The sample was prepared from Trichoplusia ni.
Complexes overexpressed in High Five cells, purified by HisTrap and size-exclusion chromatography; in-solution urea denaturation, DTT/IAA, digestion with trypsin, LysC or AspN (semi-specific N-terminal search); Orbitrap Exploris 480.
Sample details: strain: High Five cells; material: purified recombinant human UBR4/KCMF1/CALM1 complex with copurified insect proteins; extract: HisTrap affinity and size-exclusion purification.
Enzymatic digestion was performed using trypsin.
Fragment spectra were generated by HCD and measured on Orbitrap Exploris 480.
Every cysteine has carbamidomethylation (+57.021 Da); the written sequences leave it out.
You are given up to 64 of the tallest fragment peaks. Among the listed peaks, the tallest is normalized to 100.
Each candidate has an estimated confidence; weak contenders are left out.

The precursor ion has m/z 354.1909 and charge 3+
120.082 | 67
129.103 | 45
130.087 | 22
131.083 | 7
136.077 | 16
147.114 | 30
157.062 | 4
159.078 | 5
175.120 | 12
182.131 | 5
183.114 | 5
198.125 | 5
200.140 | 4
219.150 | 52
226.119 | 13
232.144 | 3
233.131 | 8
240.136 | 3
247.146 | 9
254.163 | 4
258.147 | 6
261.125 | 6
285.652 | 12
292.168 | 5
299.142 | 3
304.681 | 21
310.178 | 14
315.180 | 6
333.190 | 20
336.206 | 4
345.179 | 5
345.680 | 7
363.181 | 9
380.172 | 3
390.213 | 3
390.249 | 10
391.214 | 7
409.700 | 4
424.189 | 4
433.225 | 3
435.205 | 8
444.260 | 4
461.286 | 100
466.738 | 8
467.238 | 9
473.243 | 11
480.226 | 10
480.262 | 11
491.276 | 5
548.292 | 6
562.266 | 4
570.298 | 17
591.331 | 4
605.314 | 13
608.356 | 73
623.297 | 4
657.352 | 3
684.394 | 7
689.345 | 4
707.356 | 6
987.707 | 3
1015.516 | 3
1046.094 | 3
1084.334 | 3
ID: KPQHPYYK - 0.99
Mods: none
Theoretical neutral mass: 1059.5502 Da
Explained intensity: 27%
Bonds covered: 6 of 7
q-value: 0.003
Precursor neutral mass: 1059.551 Da
Marked peaks: y1-18 129.10; y1 147.11; y1-17 130.09; y4 570.30; immonium Y 136.08; y2 310.18; y4(2+) 285.65; y3 473.24; y7(2+) 13C 467.24; y7(2+) 466.74; y5 707.36; y2-18 292.17; b4 491.28; b3-18 336.21; y6-17(2+) 409.70